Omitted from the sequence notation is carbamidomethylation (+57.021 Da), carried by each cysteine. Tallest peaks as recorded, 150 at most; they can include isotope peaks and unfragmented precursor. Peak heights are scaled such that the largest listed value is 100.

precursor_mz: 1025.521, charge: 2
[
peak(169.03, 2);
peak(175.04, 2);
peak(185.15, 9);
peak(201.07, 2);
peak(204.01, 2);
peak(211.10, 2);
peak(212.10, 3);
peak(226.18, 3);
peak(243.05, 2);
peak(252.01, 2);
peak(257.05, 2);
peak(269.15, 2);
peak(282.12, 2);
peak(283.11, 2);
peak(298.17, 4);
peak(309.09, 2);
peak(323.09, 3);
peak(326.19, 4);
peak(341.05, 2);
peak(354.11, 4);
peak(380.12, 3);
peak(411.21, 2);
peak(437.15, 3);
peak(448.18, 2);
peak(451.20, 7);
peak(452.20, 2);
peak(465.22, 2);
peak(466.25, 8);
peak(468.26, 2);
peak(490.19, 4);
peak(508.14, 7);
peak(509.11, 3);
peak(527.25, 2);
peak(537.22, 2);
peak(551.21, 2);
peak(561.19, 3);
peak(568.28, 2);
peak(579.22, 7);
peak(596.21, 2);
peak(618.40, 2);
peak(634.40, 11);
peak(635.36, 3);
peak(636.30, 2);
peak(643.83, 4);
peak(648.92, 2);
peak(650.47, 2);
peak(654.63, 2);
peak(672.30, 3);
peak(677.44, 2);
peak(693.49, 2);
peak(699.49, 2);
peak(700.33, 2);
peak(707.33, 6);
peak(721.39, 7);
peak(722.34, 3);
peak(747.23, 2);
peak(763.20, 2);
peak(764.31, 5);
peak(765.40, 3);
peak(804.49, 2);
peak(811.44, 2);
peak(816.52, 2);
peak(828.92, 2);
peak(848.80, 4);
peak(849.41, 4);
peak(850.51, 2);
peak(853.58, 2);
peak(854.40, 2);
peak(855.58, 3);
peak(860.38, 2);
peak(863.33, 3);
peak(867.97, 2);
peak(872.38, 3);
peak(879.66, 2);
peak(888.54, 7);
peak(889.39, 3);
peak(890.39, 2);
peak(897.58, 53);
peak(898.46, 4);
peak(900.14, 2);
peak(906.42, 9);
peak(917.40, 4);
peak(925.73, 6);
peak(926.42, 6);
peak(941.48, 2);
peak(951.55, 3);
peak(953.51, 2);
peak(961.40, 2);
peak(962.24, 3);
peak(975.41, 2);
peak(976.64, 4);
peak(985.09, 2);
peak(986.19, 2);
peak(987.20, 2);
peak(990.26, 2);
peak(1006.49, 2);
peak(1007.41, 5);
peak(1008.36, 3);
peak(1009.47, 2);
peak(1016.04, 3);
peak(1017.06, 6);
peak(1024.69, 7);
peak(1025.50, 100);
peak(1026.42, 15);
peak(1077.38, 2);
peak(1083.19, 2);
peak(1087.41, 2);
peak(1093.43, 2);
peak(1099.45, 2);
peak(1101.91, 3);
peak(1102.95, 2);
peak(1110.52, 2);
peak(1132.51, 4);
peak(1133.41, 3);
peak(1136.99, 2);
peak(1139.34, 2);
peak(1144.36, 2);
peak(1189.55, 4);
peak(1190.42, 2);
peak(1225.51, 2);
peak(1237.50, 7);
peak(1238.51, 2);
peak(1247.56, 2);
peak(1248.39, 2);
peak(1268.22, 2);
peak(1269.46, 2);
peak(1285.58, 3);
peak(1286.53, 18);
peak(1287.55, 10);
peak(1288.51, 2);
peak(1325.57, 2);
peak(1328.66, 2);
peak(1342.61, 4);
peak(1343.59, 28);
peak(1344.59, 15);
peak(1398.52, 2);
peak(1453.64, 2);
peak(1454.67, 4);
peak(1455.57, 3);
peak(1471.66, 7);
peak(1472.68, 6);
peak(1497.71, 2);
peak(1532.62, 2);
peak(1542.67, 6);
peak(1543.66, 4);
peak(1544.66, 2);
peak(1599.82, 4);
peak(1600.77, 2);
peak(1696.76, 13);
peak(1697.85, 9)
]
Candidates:
1. AGAGPPGAQGPGPEGQSPAPALR(+10.01) (99%)
Formula: C81[13C]6H138N24[15N]4O29; Calculated mass: 2049.0267 Da; Protein: Ras and Rab interactor-like protein (RINL, Q6ZS11); Protein positions: 385-407; Protein's organism: Homo sapiens; Measured neutral mass: 2049.027 Da; Residues whose order the peaks leave open: A1-A3, P13-E14, P20-A21
Fragment ions: {"185.15": "y1 +R(+10.01)", "298.17": "y2 +L", "466.25": "y4 +PA", "537.22": "y5 +A", "634.40": "y6 +P", "721.39": "y7 +S", "849.41": "y8 +Q", "906.42": "y9 +G", "1132.51": "y11 +PE", "1189.55": "y12 +G", "1286.53": "y13 +P", "1343.59": "y14 +G", "1471.66": "y15 +Q", "1542.67": "y16 +A", "1599.82": "y17 +G", "1696.76": "y18 +P", "848.80": "y18^2+", "897.58": "y19^2+ +P", "926.42": "y20^2+ +G", "257.05": "b4", "354.11": "b5 +P", "451.20": "b6 +P", "508.14": "b7 +G", "579.22": "b8 +A", "707.33": "b9 +Q", "764.31": "b10 +G", "448.18": "y4-H2O", "1325.57": "y14-H2O", "1453.64": "y15-H2O", "1454.67": "y15-NH3", "490.19": "b7-H2O", "561.19": "b8-H2O", "747.23": "b10-NH3", "1398.52": "b17-H2O", "326.19": "a5", "551.21": "a8", "452.20": "b6 isotope", "509.11": "b7 isotope", "635.36": "y6 isotope", "722.34": "y7 isotope", "765.40": "b10 isotope", "850.51": "y8 isotope", "1133.41": "y11 isotope", "1190.42": "y12 isotope", "1287.55": "y13 isotope", "1344.59": "y14 isotope", "1455.57": "y15-NH3 isotope", "1472.68": "y15 isotope", "1543.66": "y16 isotope", "1600.77": "y17 isotope", "1697.85": "y18 isotope"}

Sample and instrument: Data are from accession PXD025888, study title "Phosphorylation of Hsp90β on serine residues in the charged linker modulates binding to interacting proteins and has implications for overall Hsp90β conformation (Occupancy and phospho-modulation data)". Sample from Homo sapiens. MS instrument: Orbitrap Fusion. Low-resolution MS/MS; allow 0.5 m/z on fragment masses.